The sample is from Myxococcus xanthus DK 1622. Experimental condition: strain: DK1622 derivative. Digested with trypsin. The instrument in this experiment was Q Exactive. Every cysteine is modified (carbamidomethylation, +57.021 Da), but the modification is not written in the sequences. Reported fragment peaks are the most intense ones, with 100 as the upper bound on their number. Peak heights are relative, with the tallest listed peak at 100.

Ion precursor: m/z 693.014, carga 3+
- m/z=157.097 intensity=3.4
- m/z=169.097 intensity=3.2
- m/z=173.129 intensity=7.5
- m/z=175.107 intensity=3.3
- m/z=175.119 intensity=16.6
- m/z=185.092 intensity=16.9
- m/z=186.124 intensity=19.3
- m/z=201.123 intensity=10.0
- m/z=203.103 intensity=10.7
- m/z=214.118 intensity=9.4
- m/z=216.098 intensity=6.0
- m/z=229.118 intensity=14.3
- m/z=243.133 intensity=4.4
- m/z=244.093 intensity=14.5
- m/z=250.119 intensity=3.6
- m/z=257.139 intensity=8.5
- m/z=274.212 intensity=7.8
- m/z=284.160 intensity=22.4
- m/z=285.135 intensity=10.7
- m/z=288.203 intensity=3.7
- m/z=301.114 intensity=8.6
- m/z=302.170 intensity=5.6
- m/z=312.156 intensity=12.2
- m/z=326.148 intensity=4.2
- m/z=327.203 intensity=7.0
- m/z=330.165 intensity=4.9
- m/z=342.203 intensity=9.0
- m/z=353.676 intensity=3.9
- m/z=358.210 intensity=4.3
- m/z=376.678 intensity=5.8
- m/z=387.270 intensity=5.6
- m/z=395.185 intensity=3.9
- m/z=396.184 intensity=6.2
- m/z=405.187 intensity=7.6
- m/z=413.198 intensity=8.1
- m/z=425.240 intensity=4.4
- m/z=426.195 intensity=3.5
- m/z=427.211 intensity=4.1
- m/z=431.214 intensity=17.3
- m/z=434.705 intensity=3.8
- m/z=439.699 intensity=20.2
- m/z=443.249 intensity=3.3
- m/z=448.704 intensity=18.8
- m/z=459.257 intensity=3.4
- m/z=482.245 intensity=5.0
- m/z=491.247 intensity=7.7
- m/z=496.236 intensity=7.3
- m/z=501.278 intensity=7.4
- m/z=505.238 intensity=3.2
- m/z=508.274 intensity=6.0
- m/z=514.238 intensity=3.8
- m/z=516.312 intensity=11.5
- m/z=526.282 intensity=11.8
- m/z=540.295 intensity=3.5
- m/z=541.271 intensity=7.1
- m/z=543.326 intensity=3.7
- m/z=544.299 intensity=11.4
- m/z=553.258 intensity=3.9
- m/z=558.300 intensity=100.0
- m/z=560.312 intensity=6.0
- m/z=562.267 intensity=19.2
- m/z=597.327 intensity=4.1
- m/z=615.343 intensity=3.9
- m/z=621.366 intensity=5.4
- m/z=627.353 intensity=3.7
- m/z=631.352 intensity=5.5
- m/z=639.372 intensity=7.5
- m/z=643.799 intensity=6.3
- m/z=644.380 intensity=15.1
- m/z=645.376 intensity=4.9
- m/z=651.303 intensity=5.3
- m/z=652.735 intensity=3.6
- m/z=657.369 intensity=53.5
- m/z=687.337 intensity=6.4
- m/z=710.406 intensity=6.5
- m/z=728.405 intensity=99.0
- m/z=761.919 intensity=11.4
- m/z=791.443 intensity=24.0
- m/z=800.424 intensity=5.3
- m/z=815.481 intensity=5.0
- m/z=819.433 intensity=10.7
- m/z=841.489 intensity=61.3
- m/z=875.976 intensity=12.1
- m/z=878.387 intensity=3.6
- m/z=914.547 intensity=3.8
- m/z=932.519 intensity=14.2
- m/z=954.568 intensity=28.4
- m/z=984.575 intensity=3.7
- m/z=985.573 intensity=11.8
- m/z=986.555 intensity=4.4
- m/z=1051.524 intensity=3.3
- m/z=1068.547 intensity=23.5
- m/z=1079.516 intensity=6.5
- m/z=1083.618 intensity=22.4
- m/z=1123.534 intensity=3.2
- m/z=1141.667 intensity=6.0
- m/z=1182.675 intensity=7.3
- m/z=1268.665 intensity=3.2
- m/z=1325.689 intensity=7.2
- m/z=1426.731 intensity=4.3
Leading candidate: HFQTHTGSINYFQEVLR, probability 0.99
Modifications: none | Cleavages seen: 15 of 16 | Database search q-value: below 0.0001 | From protein: Uncharacterized protein (MXAN_0790, Q1DE70) | Position in protein: 209-225 | Taxon: Myxococcus xanthus | Neutral mass: 2076.020 Da
Fragment assignments:
mz,ion
175.119,y1
257.139,a2
285.135,b2
288.203,y2
326.148,b5++
342.203,int(EVL)
376.678,b6++
387.270,y3
395.185,b3-H2O
396.184,b7-H2O++
405.187,b7++
413.198,b3
439.699,b8-H2O++
448.704,b8++
496.236,b4-H2O
505.238,b9++
514.238,b4
516.312,y4
553.258,b10-H2O++
562.267,b10++
627.353,y5-NH3
643.799,b11++
644.380,y5
651.303,b5
687.337,precursor-NH3+++
791.443,y6
878.387,b8-H2O
1051.524,y8-NH3
1068.547,y8
1123.534,b10
1268.665,y10
1325.689,y11
1426.731,y12
Probably mixed in: TTVELLAVPTANR [z=2] - b2 203.103, b3 302.170, b4 431.214, b5 544.299, y5 558.300, y6 657.369, y7 728.405, y8 841.489, y9 954.568, y10 1083.618